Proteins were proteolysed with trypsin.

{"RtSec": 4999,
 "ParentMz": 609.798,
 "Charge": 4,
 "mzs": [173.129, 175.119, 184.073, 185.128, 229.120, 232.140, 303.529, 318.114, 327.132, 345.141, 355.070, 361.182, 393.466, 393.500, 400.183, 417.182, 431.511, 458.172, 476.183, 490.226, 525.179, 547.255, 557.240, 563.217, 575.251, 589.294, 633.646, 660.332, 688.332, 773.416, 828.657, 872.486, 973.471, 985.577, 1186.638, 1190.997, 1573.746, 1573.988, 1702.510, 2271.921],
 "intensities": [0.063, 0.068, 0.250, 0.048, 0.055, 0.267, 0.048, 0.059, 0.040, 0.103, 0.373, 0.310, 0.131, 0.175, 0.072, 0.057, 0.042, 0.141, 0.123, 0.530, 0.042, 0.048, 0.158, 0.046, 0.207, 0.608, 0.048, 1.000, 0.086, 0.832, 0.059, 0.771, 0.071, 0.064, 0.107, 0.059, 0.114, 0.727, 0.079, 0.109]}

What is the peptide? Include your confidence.
SAADMVLADDNFNSIVLAVEEGR (very high, 99%)

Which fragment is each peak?
175.119 -> y1, 185.128 -> internal LA, 229.120 -> internal VE, 232.140 -> y2, 318.114 -> internal ADM, 327.132 -> b4-H2O, 345.141 -> b4, 361.182 -> y3, 417.182 -> internal ADMV, 458.172 -> b5-H2O, 476.183 -> b5, 490.226 -> y4, 547.255 -> a6, 557.240 -> b6-H2O, 575.251 -> b6, 589.294 -> y5, 660.332 -> y6, 688.332 -> b7, 773.416 -> y7, 872.486 -> y8, 985.577 -> y9, 1186.638 -> y11

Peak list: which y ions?
y1, y2, y3, y4, y5, y6, y7, y8, y9 and y11.